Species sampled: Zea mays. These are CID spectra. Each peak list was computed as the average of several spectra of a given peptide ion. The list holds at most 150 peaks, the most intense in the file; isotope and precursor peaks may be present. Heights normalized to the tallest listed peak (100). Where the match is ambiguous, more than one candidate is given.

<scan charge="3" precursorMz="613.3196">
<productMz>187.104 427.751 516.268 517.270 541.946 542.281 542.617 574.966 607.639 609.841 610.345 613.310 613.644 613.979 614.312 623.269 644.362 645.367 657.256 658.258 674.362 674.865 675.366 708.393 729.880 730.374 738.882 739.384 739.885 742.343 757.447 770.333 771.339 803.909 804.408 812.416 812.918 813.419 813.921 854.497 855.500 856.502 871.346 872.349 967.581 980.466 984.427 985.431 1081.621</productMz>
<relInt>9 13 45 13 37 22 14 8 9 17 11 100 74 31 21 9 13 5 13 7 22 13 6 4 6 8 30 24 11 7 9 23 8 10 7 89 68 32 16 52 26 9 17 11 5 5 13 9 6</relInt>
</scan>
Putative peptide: DVFEEHNIPLKPQGSK (prob. 0.99)
Chemical formula: C82H128N22O26
Monoisotopic mass: 1836.9370 Da
Explained intensity: 92%
Backbone bonds with an ion: 11 of 15
Order not fixed by the main ion series: P12-K16
What each peak is:
- a2, 187.104
- y8^2, 427.751
- y5, 516.268
- y5+i, 517.270
- y14^3, 541.946
- y14^3+i, 542.281
- y14^3+2i, 542.617
- y15^3, 574.966
- p-NH3^3, 607.639
- y11^2, 609.841
- y11^2+i, 610.345
- p^3, 613.310
- p^3+i, 613.644
- p^3+2i, 613.979
- p^3+3i, 614.312
- y6, 644.362
- y6+i, 645.367
- y12^2, 674.362
- y12^2+i, 674.865
- y12^2+2i, 675.366
- y13-H2O^2, 729.880
- y13-NH3^2, 730.374
- y13^2, 738.882
- y13^2+i, 739.384
- y13^2+2i, 739.885
- y7, 757.447
- y14-NH3^2, 803.909
- y14-NH3^2+i, 804.408
- y14^2, 812.416
- y14^2+i, 812.918
- y14^2+2i, 813.419
- y14^2+3i, 813.921
- y8, 854.497
- y8+i, 855.500
- y8+2i, 856.502
- b7, 871.346
- b7+i, 872.349
- y9, 967.581
- b8, 984.427
- b8+i, 985.431
- y10, 1081.621